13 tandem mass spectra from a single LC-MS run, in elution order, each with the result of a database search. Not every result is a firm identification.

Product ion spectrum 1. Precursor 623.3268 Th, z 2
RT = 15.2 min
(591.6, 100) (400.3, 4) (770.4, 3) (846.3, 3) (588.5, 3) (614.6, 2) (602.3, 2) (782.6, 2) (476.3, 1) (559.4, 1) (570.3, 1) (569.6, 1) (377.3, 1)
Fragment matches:
377.3,b1
400.3,y4
476.3,b2
614.6,prec-18^2
770.4,y8
846.3,b6
Best candidate: [TMT6plex]-M[Oxidation]VPGSEGPAR [strong]

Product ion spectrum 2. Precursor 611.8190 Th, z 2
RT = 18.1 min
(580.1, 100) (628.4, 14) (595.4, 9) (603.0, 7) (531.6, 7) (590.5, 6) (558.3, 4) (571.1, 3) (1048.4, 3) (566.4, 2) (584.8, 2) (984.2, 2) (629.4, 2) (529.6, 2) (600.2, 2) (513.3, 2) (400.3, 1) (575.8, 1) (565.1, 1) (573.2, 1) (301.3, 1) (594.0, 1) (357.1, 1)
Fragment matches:
595.4,y5
603.0,prec-18^2
628.4,b4
629.4,b4+i
1048.4,b8
Best candidate: [TMT6plex]-AVIDGM[Oxidation]TDR [very strong]

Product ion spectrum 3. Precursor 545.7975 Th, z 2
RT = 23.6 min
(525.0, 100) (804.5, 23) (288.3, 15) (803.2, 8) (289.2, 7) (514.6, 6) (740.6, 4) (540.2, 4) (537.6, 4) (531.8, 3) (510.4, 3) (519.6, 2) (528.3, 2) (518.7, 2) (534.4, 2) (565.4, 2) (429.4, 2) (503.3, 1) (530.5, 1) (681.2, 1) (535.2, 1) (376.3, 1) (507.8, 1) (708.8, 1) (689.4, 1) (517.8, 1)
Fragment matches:
288.3,y2
803.2,b5
Best candidate: [TMT6plex]-C[Carbamidomethyl]VQDAIR [weak]

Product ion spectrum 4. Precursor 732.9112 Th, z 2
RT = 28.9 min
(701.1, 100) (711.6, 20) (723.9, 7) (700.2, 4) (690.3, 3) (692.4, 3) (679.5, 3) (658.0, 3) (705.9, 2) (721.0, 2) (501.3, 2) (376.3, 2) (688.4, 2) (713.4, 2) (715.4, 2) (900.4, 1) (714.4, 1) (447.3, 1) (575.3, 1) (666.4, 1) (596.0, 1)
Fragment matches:
376.3,y1
447.3,y2
501.3,b3
723.9,prec-18^2
Best candidate: [TMT6plex]-AAEM[Oxidation]ELQAK[TMT6plex] [strong]

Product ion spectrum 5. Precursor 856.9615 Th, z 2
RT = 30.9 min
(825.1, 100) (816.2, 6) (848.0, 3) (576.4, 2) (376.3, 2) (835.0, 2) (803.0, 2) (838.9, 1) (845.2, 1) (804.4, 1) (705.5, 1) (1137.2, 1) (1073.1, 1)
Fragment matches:
376.3,y1
576.4,y3
705.5,y4
848.0,prec-18^2
Best candidate: [TMT6plex]-ETTNSM[Oxidation]VESIK[TMT6plex] [strong]

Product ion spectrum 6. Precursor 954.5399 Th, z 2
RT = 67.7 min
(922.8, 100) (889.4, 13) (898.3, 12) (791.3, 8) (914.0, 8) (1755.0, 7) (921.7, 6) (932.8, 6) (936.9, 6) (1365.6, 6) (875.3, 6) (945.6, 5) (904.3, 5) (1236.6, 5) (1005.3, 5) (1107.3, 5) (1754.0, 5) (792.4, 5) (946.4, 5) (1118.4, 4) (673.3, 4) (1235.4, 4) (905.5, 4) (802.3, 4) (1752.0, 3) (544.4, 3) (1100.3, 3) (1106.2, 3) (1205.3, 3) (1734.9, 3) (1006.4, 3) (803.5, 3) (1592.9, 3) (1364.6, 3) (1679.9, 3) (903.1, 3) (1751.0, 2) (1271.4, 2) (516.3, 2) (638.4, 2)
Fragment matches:
516.3,a3
673.3,b4
791.3,y5
792.4,y5+i
802.3,b5
875.3,a6
889.4,b12^2
903.1,b6
904.3,y6
945.6,prec-18^2
1005.3,y7
1006.4,y7+i
1100.3,b8-17
1235.4,y9
1364.6,y10
Best candidate: [TMT6plex]-SNIEETTISSQK[TMT6plex]I [very strong]

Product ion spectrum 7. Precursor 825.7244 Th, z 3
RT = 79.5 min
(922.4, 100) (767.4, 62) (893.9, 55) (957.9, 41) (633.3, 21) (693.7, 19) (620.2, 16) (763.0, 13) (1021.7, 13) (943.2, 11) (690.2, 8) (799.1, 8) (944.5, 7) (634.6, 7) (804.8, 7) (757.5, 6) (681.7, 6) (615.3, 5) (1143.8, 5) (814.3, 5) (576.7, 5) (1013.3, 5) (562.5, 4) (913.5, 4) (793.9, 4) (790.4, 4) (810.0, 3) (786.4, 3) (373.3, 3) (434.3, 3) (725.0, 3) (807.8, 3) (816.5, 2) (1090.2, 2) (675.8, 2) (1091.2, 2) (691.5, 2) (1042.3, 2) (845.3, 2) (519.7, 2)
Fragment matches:
434.3,b3
620.2,y11^2
633.3,b5
690.2,b6
693.7,y12^2
763.0,y21^3
767.4,y13^2
786.4,y7
893.9,b16^2 or y16^2
922.4,b17^2 or y17^2
943.2,b9
957.9,b18^2 or y18^2
1021.7,y19^2
1143.8,y21^2
Best candidate: [Acetyl]-M[Oxidation]DEQAGPGVFFSNNHPGAGGAK[TMT6plex] [very strong]

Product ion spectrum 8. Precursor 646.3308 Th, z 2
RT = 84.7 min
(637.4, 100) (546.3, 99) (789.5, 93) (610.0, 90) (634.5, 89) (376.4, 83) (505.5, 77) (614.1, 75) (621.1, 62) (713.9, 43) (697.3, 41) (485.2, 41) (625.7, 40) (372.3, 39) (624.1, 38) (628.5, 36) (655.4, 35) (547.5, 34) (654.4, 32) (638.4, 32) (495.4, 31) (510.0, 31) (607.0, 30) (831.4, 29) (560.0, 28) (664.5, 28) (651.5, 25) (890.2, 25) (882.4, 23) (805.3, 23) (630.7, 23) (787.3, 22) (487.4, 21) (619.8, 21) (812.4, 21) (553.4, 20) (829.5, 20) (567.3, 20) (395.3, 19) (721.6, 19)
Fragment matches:
372.3,b3-18
376.4,y1
395.3,y4^2
487.4,y2-18
495.4,y6^2
505.5,y2
560.0,y7^2
637.4,prec-18^2
787.3,b6
789.5,y4
Best candidate: [Acetyl]-MESIFHEK[TMT6plex] [very strong]

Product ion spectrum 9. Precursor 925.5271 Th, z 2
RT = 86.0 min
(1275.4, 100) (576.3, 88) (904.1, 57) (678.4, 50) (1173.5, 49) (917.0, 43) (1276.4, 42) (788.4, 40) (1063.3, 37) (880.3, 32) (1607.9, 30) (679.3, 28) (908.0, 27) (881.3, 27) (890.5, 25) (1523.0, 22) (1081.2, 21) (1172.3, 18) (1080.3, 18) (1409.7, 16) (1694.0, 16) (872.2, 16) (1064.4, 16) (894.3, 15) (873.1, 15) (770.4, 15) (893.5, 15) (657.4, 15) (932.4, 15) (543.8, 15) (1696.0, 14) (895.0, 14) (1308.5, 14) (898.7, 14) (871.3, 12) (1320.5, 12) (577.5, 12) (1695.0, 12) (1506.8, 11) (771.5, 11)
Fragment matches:
657.4,b4
770.4,b5
871.3,b6
880.3,y5
917.0,prec-18^2
Best candidate: [TMT6plex]-VLTNITVSC[Carbamidomethyl]QEK[TMT6plex] [strong]

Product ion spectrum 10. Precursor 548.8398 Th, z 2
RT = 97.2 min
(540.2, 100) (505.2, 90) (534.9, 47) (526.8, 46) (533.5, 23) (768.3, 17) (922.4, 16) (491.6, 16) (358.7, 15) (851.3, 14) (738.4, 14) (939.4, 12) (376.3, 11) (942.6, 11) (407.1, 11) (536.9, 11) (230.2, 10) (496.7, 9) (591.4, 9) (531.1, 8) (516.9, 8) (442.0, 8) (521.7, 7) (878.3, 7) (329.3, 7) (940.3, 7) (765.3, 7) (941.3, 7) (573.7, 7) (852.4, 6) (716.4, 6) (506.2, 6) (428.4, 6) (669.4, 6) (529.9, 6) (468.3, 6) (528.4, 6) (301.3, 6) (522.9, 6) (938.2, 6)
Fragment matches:
301.3,a1
329.3,b1
428.4,b2
540.2,prec-18^2
591.4,b3
669.4,y5
738.4,b4
768.3,y6
851.3,b5
852.4,b5+i
922.4,b6
Best candidate: [TMT6plex]-VVYFLAR [very strong]

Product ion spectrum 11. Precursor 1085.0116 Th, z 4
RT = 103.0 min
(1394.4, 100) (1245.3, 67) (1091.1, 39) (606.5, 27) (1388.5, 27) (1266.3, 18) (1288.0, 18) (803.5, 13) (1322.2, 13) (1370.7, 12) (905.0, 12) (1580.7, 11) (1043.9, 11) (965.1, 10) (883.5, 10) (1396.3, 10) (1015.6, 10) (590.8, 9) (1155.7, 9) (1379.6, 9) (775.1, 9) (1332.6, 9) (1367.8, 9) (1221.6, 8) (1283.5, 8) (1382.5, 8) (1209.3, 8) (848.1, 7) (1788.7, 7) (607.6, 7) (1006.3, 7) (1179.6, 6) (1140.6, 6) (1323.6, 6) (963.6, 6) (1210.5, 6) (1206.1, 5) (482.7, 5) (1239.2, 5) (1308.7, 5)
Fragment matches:
590.8,y6^2
606.5,y3 or b3
963.6,y4
1043.9,y24^3
1179.6,y6
1209.3,b8
1288.0,b30^3
1308.7,y7
1379.6,b10 or y8
Best candidate: [TMT6plex]-NFDAGWC[Carbamidomethyl]EIGASRNPC[Carbamidomethyl]DETYC[Carbamidomethyl]GPAAESEK[TMT6plex]ETK[TMT6plex] [strong]

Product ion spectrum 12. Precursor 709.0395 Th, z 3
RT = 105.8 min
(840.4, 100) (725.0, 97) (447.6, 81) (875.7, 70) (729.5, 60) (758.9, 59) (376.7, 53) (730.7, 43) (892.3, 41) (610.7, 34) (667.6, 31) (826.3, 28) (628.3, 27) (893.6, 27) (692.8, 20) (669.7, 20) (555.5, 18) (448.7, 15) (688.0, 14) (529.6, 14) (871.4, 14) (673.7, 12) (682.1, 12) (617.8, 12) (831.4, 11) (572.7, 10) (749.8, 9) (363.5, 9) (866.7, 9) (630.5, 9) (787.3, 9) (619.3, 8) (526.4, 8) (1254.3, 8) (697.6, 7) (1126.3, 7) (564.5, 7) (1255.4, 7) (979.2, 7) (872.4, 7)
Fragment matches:
376.7,y1
447.6,y2
448.7,y2+i
529.6,b3
610.7,y3
628.3,b9^2
630.5,b4
667.6,y4
692.8,b10-18^2
729.5,b5
749.8,b12-18^2
866.7,b14-18^2
875.7,b14^2
Best candidate: [TMT6plex]-EGITVYSM[Oxidation]QFGGYAK[TMT6plex] [very strong]

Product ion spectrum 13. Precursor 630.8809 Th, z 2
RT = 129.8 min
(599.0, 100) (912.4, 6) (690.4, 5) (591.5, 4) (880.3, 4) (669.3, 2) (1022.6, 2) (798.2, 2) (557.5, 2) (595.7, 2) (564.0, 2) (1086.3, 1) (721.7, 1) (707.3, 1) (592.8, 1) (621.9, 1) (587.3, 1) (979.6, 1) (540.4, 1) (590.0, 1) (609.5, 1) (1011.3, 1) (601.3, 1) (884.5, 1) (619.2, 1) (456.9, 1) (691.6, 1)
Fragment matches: none made
Best candidate: [TMT6plex]-M[Oxidation]LALALLDR [strong]

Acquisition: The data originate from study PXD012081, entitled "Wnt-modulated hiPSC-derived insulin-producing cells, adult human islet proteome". The biological material was derived from Homo sapiens. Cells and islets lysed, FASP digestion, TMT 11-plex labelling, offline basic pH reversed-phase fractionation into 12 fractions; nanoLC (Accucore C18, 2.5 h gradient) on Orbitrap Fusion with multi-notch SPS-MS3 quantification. The protease here was trypsin. Spectra were recorded on Orbitrap Fusion using CID fragmentation. MS2 resolution: low (0.5 m/z tolerance).